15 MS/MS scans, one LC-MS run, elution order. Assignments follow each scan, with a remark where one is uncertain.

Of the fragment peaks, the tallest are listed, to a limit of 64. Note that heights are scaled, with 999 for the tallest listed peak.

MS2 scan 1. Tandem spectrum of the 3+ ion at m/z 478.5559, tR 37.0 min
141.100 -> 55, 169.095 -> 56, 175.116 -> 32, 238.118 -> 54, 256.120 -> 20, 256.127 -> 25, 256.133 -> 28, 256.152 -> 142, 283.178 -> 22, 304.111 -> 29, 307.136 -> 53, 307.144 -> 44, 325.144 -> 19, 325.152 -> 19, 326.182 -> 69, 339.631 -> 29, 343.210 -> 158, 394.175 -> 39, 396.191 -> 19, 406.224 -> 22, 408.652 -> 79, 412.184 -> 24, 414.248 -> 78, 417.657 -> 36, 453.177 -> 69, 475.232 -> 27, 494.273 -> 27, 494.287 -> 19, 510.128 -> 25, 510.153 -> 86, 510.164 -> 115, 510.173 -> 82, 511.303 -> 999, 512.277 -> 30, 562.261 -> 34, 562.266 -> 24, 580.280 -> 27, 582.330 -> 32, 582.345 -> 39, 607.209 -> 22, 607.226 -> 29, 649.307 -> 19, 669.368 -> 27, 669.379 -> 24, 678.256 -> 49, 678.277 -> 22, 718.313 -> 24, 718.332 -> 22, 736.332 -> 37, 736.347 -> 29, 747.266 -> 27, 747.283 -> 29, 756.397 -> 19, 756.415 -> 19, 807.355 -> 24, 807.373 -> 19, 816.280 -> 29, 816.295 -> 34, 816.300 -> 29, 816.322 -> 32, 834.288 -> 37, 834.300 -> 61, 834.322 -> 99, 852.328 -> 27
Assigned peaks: y_1 at 175.116 | y_5++ at 256.152 | y_3-NH3 at 326.182 | y_3 at 343.210 | b_5-H3PO4 at 412.184 | y_4 at 414.248 | y_5-NH3 at 494.273 | b_5 at 510.164 | y_5 at 511.303 | b_7-H3PO4 at 580.280 | y_6 at 582.330 | b_6 at 607.209 | y_7 at 669.368 | b_7 at 678.256 | b_8-H2O at 747.266 | y_8 at 756.397 | b_9-H2O at 834.300 | b_9 at 852.328
Best match: SSS[Phospho]PAPASSAPAPAR
Confidence in the match: about even, 55%
Other contenders: S[Phospho]SSPAPASSAPAPAR - less likely, 25%; SS[Phospho]SPAPASSAPAPAR - less likely, 20%
The site of the modification is ambiguous.

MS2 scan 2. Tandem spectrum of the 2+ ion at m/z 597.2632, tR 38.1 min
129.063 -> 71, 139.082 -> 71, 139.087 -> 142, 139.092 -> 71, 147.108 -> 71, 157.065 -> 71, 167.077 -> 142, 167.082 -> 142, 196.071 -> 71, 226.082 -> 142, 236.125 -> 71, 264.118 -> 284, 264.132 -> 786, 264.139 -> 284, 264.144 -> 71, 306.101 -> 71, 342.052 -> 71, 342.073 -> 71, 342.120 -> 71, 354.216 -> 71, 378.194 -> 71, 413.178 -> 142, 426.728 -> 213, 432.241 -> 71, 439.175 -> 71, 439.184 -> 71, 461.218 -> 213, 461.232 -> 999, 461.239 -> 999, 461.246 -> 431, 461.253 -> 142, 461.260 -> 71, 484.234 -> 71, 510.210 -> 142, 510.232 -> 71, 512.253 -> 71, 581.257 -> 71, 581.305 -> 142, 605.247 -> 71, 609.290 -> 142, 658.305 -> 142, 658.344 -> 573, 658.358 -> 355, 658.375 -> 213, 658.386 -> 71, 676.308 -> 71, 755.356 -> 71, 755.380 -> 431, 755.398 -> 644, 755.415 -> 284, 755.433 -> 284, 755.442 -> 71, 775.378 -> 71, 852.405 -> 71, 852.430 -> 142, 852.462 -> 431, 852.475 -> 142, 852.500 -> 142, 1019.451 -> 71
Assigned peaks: b_2-H2O at 157.065 | b_3 at 342.073 | y_8++ at 426.728 | y_4 at 432.241 | internal PPED at 439.184 | y_9-H3PO4++ at 461.239 | y_9++ at 510.232 | internal PPEDAV at 609.290 | y_6 at 658.344 | y_7 at 755.398 | y_8 at 852.462 | y_9 at 1019.451
Best match: SSS[Phospho]PPPEDAVK
Confidence in the match: almost certain, 98%

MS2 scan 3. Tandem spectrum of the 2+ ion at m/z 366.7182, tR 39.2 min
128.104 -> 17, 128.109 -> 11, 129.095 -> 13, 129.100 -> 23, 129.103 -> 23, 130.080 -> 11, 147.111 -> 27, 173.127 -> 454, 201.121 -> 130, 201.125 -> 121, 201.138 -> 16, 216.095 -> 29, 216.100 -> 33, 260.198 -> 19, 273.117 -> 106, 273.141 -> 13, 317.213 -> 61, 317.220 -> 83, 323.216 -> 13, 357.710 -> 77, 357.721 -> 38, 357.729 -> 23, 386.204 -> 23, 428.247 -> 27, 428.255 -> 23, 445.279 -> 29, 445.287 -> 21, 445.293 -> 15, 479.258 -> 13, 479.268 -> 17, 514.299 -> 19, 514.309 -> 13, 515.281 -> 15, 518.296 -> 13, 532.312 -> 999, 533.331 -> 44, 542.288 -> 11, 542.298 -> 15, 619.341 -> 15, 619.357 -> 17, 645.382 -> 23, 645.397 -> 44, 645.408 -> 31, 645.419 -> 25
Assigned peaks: y_1-H2O at 129.103 | y_1 at 147.111 | a_2 at 173.127 | b_2 at 201.125 | internal SQ at 216.100 | y_2 at 260.198 | y_3 at 317.220 | precursor-H2O++ at 357.710 | internal LSQG at 386.204 | y_4-NH3 at 428.247 | y_4 at 445.279 | y_5-H2O at 514.299 | y_5-NH3 at 515.281 | y_5 at 532.312 | y_6 at 645.397
Best match: SLSQGLK
Confidence in the match: almost certain, 99%

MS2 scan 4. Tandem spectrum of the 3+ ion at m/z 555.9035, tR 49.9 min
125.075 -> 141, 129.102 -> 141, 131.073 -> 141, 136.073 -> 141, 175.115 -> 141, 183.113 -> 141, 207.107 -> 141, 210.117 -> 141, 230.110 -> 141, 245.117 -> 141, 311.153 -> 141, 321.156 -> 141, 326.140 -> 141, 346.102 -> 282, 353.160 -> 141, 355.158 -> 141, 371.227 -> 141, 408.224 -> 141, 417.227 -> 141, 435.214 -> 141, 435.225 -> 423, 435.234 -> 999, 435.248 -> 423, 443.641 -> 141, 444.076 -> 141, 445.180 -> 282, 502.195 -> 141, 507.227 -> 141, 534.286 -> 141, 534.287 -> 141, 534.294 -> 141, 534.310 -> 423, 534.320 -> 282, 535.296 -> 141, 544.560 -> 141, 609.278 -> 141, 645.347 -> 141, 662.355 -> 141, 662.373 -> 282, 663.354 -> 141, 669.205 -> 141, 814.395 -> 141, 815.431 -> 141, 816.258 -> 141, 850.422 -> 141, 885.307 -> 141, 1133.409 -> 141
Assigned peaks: imm. Y at 136.073 | y_2-NH3 at 321.156 | b_3-H3PO4 at 346.102 | y_3-H2O at 417.227 | y_3 at 435.234 | b_3 at 444.076 | b_4-H3PO4 at 445.180 | b_5-H3PO4 at 502.195 | y_4 at 534.310 | y_5-NH3 at 645.347 | y_5 at 662.355 | b_6-H2O at 669.205 | b_7 at 816.258
Best match: M[Oxidation]S[Phospho]EVGSESTQVPYR
Confidence in the match: more likely than not, 75%
Other contenders: M[Oxidation]SEVGSES[Phospho]TQVPYR - less likely, 15%; M[Oxidation]SEVGS[Phospho]ESTQVPYR - less likely, 5%
The site of the modification is ambiguous.

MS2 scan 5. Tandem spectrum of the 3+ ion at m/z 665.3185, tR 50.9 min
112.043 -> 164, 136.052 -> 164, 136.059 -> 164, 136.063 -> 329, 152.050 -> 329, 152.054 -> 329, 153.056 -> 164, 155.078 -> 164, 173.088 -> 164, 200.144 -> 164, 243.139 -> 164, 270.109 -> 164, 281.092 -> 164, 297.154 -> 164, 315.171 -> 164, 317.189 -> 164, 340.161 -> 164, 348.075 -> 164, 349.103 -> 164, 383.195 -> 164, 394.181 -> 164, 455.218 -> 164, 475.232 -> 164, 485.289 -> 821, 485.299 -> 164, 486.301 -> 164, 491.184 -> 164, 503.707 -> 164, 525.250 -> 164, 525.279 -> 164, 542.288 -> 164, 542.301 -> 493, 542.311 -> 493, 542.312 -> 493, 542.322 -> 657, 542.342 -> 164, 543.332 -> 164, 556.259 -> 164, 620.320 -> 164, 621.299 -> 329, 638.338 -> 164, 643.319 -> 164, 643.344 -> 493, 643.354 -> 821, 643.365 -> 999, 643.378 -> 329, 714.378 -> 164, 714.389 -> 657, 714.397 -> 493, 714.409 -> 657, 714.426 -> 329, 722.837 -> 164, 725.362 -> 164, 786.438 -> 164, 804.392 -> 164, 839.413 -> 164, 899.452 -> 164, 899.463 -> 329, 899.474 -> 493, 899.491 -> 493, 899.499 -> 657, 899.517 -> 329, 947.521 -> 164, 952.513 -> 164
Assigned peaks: b_3-H3PO4 at 297.154 | y_3 at 317.189 | y_5 at 485.289 | b_6-H3PO4 at 525.250 | y_6-NH3 at 525.279 | y_6 at 542.301 | y_15-NH3++ at 621.299 | b_7-H3PO4 at 638.338 | y_7 at 643.354 | y_8 at 714.389 | b_8-H3PO4 at 725.362 | b_9-H3PO4 at 839.413 | y_11 at 899.474 | y_12-H2O at 952.513
Best match: NLS[Phospho]NGGLSNSAGGAATGPAAAR
Confidence in the match: more likely than not, 65%
Other contenders: NLSNGGLS[Phospho]NSAGGAATGPAAAR - less likely, 20%; NLSNGGLSNS[Phospho]AGGAATGPAAAR - less likely, 10%
The site of the modification is ambiguous.

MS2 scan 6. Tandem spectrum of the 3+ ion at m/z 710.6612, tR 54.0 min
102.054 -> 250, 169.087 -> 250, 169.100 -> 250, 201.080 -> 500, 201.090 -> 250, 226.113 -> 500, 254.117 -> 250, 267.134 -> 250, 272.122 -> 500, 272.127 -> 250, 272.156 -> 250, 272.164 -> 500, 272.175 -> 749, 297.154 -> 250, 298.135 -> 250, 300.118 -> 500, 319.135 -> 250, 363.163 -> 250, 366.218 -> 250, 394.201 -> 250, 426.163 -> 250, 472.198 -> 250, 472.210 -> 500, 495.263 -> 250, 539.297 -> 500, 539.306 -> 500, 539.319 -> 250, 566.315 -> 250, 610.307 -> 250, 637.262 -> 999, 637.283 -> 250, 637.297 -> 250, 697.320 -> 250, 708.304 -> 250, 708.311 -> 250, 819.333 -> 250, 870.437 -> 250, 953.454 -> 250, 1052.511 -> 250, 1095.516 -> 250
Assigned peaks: imm. E at 102.054 | b_2 at 201.090 | b_3-H2O at 254.117 | b_3 at 272.122 | y_2 at 272.175 | internal AGPA at 297.154 | y_5++ at 319.135 | b_5 at 472.198 | y_5-H3PO4 at 539.297 | y_5 at 637.262 | b_8 at 697.320 | y_6 at 708.311 | y_7-H2O at 819.333
Best match: AEAAEPAGPAAVEEEAPTS[Phospho]PR
Confidence in the match: highly likely, 85%
Other contenders: AEAAEPAGPAAVEEEAPT[Phospho]SPR - less likely, 5%
The site of the modification is ambiguous.

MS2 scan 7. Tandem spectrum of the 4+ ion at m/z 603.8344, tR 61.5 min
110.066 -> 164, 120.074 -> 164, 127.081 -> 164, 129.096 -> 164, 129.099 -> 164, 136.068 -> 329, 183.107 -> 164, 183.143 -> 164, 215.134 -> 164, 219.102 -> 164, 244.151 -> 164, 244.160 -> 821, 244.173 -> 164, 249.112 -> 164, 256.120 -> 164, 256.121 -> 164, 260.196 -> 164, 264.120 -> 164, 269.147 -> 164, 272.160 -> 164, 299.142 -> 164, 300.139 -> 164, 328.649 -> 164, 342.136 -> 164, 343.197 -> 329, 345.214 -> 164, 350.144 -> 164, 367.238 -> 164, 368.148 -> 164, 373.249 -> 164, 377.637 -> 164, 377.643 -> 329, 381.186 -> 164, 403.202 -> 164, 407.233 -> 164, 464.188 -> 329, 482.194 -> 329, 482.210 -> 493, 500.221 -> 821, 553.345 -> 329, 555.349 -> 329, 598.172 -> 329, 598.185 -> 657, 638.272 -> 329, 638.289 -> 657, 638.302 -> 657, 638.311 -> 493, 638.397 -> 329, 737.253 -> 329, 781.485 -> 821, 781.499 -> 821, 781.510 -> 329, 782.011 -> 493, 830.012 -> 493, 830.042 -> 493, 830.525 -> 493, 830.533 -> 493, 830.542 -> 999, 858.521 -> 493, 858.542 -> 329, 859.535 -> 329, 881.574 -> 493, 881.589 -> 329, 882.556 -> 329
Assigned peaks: y_3 at 345.214 | y_5 at 555.349 | b_6 at 598.185 | b_8-NH3 at 737.253 | y_15++ at 781.485 | y_16++ at 830.012 | y_17++ at 858.521
Best match: TS[Phospho]AGSNVGPPSAALLKPTKPITPK
Confidence in the match: about even, 50%
Other contenders: T[Phospho]SAGSNVGPPSAALLKPTKPITPK - less likely, 30%; TSAGS[Phospho]NVGPPSAALLKPTKPITPK - less likely, 15%
The site of the modification is ambiguous.

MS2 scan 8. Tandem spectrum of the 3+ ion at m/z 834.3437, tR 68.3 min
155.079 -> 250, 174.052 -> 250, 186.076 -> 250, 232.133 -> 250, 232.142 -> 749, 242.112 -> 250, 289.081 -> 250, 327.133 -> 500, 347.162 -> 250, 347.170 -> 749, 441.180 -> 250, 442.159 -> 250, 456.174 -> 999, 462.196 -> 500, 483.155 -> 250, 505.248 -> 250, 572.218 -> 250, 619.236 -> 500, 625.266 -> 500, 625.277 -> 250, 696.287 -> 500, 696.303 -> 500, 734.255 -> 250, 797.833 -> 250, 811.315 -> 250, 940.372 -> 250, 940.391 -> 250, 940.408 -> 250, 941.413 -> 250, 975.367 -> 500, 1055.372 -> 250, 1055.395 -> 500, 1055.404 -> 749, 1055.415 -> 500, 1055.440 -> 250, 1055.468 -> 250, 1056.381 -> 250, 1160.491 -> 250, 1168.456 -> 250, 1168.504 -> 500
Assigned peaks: y_2 at 232.142 | b_2 at 289.081 | internal DPN at 327.133 | y_3 at 347.170 | internal DPND at 442.159 | internal PNDE at 456.174 | y_4 at 462.196 | b_4-NH3 at 483.155 | internal PNDEY at 619.236 | y_5 at 625.266 | y_6 at 696.287 | y_15++ at 797.833 | y_7 at 811.315 | y_8 at 940.372 | y_9 at 1055.395 | y_10 at 1168.456
Best match: [Acetyl]-MDPNDEYGPSGQIDEDAYDDGR
Confidence in the match: almost certain, 99%

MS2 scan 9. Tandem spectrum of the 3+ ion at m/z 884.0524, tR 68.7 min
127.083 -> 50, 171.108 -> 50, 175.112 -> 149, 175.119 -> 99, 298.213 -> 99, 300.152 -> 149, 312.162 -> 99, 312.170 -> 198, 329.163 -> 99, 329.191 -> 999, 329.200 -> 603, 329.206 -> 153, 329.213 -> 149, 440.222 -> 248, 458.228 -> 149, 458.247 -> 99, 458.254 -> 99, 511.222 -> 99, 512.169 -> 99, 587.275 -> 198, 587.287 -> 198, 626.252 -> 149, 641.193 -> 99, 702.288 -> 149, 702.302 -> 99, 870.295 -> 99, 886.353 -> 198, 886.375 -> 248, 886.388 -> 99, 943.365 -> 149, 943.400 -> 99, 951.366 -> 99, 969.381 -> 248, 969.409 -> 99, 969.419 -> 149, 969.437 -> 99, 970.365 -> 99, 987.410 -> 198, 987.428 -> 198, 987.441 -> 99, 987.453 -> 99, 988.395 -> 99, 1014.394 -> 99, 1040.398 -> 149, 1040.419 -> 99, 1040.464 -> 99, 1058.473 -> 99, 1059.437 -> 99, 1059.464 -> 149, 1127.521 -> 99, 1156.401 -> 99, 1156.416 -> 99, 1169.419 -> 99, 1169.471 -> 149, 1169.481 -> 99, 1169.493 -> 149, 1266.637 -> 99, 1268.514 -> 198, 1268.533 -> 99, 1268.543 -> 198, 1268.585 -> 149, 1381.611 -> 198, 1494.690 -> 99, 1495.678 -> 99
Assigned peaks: y_1 at 175.119 | internal LLA at 298.213 | b_3 at 300.152 | y_3-NH3 at 312.170 | y_3 at 329.191 | y_4-H2O at 440.222 | y_4 at 458.228 | y_5 at 587.275 | y_11-H2O++ at 626.252 | y_6 at 702.302 | y_8-H3PO4 at 886.353 | y_17-H2O++ at 969.381 | y_9-H3PO4 at 987.410 | b_11 at 1040.419 | y_10 at 1156.416 | b_12 at 1169.471 | b_13 at 1268.533 | b_14 at 1381.611 | b_15 at 1494.690
Best match: LGEPGSGPDDDEVLLATS[Phospho]DDEEPGR
Confidence in the match: highly likely, 95%

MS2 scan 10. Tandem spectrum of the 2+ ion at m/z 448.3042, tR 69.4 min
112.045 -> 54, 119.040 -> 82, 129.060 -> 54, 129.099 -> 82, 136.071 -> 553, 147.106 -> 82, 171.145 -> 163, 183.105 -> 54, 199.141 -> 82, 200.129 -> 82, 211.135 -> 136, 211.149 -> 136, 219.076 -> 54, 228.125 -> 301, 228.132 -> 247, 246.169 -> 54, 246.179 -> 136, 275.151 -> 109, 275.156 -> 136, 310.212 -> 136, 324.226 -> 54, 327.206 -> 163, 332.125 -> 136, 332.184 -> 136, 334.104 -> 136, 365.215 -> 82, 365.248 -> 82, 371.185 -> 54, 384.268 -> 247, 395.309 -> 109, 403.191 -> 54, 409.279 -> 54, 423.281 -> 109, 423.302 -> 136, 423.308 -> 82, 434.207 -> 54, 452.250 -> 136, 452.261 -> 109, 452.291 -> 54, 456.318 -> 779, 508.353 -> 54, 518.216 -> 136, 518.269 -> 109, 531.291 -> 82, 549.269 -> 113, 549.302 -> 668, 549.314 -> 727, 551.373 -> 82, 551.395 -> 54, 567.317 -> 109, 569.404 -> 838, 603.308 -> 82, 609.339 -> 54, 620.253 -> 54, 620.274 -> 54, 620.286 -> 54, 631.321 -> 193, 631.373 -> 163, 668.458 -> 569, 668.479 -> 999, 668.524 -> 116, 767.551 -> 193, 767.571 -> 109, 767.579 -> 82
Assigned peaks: b_3 at 228.132 | y_2 at 246.179 | internal VLP at 310.212 | internal LPL at 324.226 | b_4 at 327.206 | y_7++ at 384.268 | internal VVLP at 409.279 | y_4 at 456.318 | y_5 at 569.404 | y_6 at 668.479 | y_7 at 767.551
Best match: GAVVLPLVK
Confidence in the match: highly likely, 95%

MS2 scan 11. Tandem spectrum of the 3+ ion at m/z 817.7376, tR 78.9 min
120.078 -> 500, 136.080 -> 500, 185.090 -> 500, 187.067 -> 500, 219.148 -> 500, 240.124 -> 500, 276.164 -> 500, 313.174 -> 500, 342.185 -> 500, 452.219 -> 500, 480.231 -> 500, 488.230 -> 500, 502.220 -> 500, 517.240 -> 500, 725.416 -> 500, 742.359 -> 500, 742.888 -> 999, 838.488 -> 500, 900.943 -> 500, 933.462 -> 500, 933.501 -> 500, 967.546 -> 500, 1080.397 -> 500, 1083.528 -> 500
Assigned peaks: y_2 at 276.164 | y_6 at 725.416 | y_14++ at 742.359 | y_7 at 838.488 | y_8 at 967.546 | y_20++ at 1083.528
Best match: EGVDSVFAYPGGASM[Oxidation]EIHQALTR
Confidence in the match: highly likely, 90%

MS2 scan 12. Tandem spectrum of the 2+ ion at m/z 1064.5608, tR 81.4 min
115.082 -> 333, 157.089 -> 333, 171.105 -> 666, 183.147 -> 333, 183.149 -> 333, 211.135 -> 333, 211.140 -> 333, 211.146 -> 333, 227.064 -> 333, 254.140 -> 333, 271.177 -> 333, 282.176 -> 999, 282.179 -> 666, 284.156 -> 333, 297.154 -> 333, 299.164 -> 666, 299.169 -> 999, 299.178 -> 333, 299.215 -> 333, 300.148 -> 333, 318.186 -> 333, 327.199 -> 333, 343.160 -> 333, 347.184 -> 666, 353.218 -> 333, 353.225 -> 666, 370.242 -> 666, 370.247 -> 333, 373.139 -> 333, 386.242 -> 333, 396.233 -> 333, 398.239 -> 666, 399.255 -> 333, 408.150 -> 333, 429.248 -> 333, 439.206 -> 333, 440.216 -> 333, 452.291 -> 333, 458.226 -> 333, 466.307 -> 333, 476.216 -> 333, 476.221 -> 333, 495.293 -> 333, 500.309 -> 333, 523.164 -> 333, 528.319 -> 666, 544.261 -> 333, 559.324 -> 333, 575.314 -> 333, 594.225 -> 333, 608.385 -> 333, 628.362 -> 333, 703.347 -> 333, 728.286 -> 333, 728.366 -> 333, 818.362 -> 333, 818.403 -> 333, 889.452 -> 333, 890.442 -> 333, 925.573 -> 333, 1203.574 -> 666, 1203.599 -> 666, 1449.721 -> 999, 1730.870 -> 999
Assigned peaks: b_4 at 327.199 | a_5 at 370.247 | b_5 at 398.239 | y_4-H2O at 458.226 | b_6 at 495.293 | y_5 at 575.314 | b_7 at 608.385 | y_7 at 818.403 | b_10 at 925.573 | y_11 at 1203.574 | y_13 at 1449.721 | y_16 at 1730.870
Best match: AVVGAPIAFVAENANEVEEAK
Confidence in the match: highly likely, 90%

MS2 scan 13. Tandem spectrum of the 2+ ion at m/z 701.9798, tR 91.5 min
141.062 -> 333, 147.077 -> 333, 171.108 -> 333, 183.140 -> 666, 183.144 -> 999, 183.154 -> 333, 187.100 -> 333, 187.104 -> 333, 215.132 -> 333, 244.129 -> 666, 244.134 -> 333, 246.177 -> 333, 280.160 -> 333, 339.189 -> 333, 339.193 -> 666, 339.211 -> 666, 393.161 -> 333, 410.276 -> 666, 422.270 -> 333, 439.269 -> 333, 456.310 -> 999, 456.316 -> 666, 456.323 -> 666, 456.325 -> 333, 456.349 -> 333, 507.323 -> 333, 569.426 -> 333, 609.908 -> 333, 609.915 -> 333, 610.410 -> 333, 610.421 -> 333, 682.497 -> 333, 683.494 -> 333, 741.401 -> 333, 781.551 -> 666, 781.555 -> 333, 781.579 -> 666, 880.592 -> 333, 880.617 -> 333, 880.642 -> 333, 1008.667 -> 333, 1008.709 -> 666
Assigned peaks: y_2 at 246.177 | y_4 at 456.316 | y_11++ at 609.915 | y_11++ 13C at 610.421 | y_6 at 682.497 | y_7 at 781.555 | y_8 at 880.617 | y_9 at 1008.667
Best match: LAPIQVVIIPIVK
Confidence in the match: highly likely, 90%

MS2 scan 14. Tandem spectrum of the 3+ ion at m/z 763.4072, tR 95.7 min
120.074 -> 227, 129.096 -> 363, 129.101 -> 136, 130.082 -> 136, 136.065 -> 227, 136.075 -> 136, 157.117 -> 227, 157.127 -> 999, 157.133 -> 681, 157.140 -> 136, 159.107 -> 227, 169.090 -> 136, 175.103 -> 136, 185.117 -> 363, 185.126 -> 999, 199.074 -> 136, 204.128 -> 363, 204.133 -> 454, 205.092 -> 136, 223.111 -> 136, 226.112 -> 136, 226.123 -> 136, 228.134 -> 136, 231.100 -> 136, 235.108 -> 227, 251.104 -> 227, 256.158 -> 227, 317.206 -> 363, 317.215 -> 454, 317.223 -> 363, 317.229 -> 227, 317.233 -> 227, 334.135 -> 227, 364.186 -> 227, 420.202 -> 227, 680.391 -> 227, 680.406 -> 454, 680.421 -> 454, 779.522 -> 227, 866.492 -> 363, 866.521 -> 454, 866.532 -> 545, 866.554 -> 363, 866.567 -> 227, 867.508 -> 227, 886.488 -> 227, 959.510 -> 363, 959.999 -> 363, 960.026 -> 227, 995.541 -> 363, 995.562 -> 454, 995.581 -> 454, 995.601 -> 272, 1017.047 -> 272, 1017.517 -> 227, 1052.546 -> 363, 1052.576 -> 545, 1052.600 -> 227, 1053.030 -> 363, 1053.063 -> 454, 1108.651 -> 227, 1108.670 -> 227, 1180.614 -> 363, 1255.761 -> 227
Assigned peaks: y_1-H2O at 129.101 | imm. Y at 136.075 | a_2 at 157.133 | b_2 at 185.126 | y_2 at 204.133 | y_3 at 317.215 | internal ADF at 334.135 | internal SYL at 364.186 | y_6 at 680.391 | y_8 at 866.492 | y_17++ at 959.510 | y_9 at 995.541 | y_19++ at 1052.546
Best match: AIADFGSQDKFLESVSYLLGK
Confidence in the match: highly likely, 90%

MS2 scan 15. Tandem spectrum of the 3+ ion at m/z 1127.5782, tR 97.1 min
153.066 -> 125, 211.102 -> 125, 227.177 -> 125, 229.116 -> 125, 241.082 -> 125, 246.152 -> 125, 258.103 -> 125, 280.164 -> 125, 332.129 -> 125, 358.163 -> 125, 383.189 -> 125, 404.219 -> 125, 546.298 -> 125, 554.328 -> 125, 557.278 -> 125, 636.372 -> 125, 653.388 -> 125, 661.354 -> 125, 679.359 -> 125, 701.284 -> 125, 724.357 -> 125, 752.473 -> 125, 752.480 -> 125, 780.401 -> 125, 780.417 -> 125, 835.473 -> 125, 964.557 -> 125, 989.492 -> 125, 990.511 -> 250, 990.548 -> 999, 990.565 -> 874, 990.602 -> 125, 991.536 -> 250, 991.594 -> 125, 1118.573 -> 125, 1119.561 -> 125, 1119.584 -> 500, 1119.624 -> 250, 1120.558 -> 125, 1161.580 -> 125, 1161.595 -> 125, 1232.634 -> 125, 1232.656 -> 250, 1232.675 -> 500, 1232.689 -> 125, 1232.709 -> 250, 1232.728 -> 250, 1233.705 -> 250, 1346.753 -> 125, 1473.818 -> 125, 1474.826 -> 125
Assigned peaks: y_2 at 246.152 | internal EVE at 358.163 | y_4 at 404.219 | b_5 at 554.328 | b_6-NH3 at 636.372 | b_6 at 653.388 | y_6-H2O at 661.354 | y_6 at 679.359 | b_7 at 752.473 | y_7 at 780.401 | b_9-H3PO4 at 964.557 | y_9 at 990.548 | y_10 at 1119.584 | b_10 at 1161.595 | y_11 at 1232.656 | y_13 at 1473.818 | y_13 13C at 1474.826
Best match: KPQTVVVT[Phospho]EVEEMEVEQIIEPLTFQSAAR
Confidence in the match: highly likely, 90%

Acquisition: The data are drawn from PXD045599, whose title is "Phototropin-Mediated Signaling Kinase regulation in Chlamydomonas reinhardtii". Sample origin: Chlamydomonas reinhardtii. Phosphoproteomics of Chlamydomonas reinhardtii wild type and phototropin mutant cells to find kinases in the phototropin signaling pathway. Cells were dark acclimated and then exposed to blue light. Enzymatic digestion was performed using trypsin. Instrument = TripleTOF 5600.